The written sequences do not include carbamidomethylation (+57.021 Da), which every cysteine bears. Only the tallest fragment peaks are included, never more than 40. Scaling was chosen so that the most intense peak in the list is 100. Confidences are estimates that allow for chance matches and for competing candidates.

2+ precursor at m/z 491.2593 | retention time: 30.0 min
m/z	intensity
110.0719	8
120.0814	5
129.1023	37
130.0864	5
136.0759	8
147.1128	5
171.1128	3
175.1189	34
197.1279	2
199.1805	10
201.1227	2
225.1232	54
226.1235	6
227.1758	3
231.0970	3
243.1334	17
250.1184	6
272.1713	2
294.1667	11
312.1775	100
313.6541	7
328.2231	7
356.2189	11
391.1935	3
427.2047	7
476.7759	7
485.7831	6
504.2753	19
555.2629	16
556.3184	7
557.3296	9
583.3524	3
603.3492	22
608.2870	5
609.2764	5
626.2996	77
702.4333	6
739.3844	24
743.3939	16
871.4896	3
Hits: {"(ac)-SLIAQDHR": 0.99}
Mods: acetylation on the N-terminus
Molecular formula: C41H68N14O14
Calculated monoisotopic mass: 980.5039 Da
Precursor mass error: +0.1 ppm
Protein: Rho guanine nucleotide exchange factor 10 (ARHGEF10, O15013)
Protein positions: 379-386
Taxon: Homo sapiens
Precursor neutral mass: 980.504 Da
Stretches of unproven order: S1-L2
Interpreted peaks: imm. H 110.0719 | y1 175.1189 | int. LI-CO 199.1805 | b2-H2O 225.1232 | int. LI 227.1758 | b2 243.1334 | y2-H2O 294.1667 | y2 312.1775 | y5++ 313.6541 | a3 328.2231 | b3 356.2189 | y3 427.2047 | y4 555.2629 | y5-H2O 608.2870 | y5-NH3 609.2764 | y5 626.2996 | y6 739.3844

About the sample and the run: The sample was prepared from Homo sapiens. Digestion of the proteins employed trypsin. The technique used to fragment the peptides was HCD.